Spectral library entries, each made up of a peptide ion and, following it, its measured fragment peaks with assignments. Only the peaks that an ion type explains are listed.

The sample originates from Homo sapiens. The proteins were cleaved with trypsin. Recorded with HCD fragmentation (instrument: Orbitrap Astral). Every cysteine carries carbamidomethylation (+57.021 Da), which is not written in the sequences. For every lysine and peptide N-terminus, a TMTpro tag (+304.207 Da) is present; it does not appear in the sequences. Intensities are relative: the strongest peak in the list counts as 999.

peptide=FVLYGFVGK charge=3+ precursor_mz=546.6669
120.081 (Intensität 638) "imm F"
136.076 (Intensität 452) "imm Y"
157.096 (Intensität 64) "int(VG)"
424.286 (Intensität 78) "a1"
451.320 (Intensität 415) "y1"
508.340 (Intensität 999) "y2"
551.348 (Intensität 540) "b2"
607.410 (Intensität 247) "y3"
664.440 (Intensität 353) "b3"
827.506 (Intensität 239) "b4"
884.518 (Intensität 655) "b5"
1031.585 (Intensität 134) "b6"
P(correct): 0.99

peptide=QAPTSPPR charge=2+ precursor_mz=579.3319
112.087 (Intensität 215) "imm R-NH3"
175.118 (Intensität 519) "y1"
255.144 (Intensität 172) "y2-NH3"
305.213 (Intensität 211) "whole tag"
352.197 (Intensität 999) "y3-NH3"
369.224 (Intensität 605) "y3"
433.273 (Intensität 635) "b1"
456.254 (Intensität 140) "y4"
504.310 (Intensität 442) "b2"
570.331 (Intensität 262) "precursor-H2O²⁺"
654.355 (Intensität 352) "y6"
702.412 (Intensität 261) "b4"
725.398 (Intensität 266) "y7"
789.446 (Intensität 253) "b5"
P(correct): 0.98

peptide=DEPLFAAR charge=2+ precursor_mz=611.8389
112.087 (Intensität 79) "imm R-NH3"
120.080 (Intensität 398) "imm F"
158.093 (Intensität 148) "y1-NH3"
175.118 (Intensität 580) "y1"
211.143 (Intensität 76) "int(PL)"
246.157 (Intensität 71) "y2"
300.166 (Intensität 124) "y3-NH3"
305.213 (Intensität 183) "whole tag"
317.193 (Intensität 97) "y3"
420.242 (Intensität 157) "b1"
447.233 (Intensität 62) "y4-NH3"
549.280 (Intensität 159) "b2"
674.400 (Intensität 845) "y6"
731.432 (Intensität 123) "a4"
759.421 (Intensität 400) "b4"
803.443 (Intensität 999) "y7"
878.489 (Intensität 75) "a5"
906.492 (Intensität 96) "b5"
P(correct): 0.99

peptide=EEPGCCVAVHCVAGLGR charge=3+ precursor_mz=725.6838
110.071 (Intensität 415) "imm H"
175.119 (Intensität 342) "y1"
305.215 (Intensität 253) "whole tag"
434.255 (Intensität 370) "b1"
475.145 (Intensität 175) "int(PGCC)"
535.296 (Intensität 413) "a2"
563.301 (Intensität 999) "b2"
717.370 (Intensität 252) "b4"
732.379 (Intensität 469) "y7"
758.355 (Intensität 196) "y14²⁺"
869.444 (Intensität 851) "y8"
1039.546 (Intensität 644) "y10"
1298.637 (Intensität 182) "y12"
P(correct): 0.99